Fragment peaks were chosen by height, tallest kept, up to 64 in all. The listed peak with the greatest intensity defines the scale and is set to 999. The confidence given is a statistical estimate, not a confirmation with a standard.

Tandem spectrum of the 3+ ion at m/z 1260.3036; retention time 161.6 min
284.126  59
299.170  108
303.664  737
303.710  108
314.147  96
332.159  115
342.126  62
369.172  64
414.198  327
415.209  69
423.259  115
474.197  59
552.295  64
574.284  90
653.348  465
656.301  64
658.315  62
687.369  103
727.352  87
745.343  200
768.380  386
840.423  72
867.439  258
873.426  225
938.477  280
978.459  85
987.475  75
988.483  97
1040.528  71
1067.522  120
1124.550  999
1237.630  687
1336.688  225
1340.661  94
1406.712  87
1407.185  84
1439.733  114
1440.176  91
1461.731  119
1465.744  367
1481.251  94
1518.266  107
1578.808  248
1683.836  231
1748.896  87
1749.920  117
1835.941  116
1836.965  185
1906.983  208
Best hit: none found
Measured neutral mass: 3777.889 Da

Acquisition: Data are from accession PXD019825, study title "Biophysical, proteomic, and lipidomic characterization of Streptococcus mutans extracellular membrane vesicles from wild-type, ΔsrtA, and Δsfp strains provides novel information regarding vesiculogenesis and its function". The specimen is from Streptococcus mutans serotype C. Sample conditions: material: cytoplasmic membrane; medium: Terleckyj defined medium; genotype: wild type. The protease here was trypsin. MS instrument: Q Exactive HF.